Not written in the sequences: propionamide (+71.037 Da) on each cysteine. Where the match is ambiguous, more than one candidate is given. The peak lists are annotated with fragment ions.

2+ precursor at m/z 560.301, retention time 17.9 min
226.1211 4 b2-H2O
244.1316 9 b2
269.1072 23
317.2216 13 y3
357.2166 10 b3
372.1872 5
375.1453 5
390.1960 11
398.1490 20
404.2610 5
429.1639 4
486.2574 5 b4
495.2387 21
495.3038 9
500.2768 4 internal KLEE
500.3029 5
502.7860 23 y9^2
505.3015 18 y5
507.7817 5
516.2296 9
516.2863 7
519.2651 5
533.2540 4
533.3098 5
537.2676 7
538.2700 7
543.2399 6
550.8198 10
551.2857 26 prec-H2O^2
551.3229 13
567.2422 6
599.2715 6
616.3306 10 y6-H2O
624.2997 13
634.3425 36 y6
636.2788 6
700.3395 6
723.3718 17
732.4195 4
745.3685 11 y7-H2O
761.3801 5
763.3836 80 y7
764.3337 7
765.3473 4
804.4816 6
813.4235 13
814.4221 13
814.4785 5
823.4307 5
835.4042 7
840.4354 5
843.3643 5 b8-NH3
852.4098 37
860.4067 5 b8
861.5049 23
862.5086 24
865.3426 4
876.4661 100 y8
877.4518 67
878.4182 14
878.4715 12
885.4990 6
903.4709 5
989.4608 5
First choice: DKLEETSGLK
Estimated probability: 0.99
Modifications: none
Calculated mass: 1118.5819 Da
Backbone bonds with an ion: 7 of 9
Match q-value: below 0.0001
From protein: Receptor-type tyrosine-protein phosphatase N2 (PTPRN2, Q92932)
Taxon: Homo sapiens
Further peaks fit a co-eluting peptide: MHEVSFQDK (2+, m/z 560.76): 269.1072 b2; 398.1490 b3; 537.2676 y4; 624.2997 y5; 723.3718 y6; 852.4098 y7

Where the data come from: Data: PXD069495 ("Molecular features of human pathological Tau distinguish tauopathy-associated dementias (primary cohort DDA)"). The sample is from Homo sapiens. Proteins were subjected to digestion with trypsin. Measurements were performed with timsTOF Pro as the instrument.